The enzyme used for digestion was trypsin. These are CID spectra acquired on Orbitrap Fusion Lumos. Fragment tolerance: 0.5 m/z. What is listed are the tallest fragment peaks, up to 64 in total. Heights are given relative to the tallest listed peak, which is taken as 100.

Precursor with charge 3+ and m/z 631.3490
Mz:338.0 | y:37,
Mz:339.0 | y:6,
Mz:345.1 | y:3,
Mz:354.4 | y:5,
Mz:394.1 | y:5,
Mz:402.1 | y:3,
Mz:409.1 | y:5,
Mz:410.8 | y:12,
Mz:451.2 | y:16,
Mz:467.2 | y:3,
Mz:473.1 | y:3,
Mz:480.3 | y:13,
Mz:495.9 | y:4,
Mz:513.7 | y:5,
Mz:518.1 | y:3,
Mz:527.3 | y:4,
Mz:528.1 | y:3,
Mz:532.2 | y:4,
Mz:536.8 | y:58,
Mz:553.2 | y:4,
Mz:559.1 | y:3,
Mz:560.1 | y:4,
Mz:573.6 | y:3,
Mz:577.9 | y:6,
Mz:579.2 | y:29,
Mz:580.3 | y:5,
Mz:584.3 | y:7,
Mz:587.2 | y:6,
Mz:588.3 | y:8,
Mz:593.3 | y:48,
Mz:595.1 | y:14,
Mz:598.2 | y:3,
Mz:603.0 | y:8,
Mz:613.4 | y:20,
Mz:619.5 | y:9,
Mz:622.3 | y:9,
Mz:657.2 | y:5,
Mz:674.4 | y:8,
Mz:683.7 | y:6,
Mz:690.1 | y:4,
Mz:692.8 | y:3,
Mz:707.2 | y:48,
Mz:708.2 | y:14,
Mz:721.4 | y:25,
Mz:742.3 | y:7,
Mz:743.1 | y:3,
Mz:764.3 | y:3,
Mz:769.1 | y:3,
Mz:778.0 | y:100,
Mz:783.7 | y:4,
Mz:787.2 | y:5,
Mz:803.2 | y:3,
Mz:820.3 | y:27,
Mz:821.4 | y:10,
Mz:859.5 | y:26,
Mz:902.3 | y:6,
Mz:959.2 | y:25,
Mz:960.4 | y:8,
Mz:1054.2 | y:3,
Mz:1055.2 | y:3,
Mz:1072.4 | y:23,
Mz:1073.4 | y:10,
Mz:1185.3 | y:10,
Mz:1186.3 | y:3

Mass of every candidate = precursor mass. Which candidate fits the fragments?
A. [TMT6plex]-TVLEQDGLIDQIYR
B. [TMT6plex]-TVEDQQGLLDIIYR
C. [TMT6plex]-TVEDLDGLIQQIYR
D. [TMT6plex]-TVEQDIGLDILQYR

The answer is C, [TMT6plex]-TVEDLDGLIQQIYR. Totals of matched b and y ions: 3 for A, 4 for B, 17 for C and 5 for D.

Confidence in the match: near certain
Peaks accounted for: 338.0 y2 | 402.1 a2 | 410.8 y6(2+) | 451.2 y3 | 467.2 y7(2+) | 480.3 b7(2+) | 495.9 y8(2+) | 536.8 b8(2+) | 553.2 y9(2+) | 559.1 b3 | 579.2 y4 | 580.3 y4 M+1 | 593.3 b9(2+) | 674.4 b4 | 707.2 y5 | 708.2 y5 M+1 | 721.4 b11(2+) | 778.0 b12(2+) | 787.2 b5 | 820.3 y6 | 821.4 y6 M+1 | 859.5 b13(2+) | 902.3 b6 | 959.2 b7 | 960.4 b7 M+1 | 1072.4 b8 | 1073.4 b8 M+1 | 1185.3 b9 | 1186.3 b9 M+1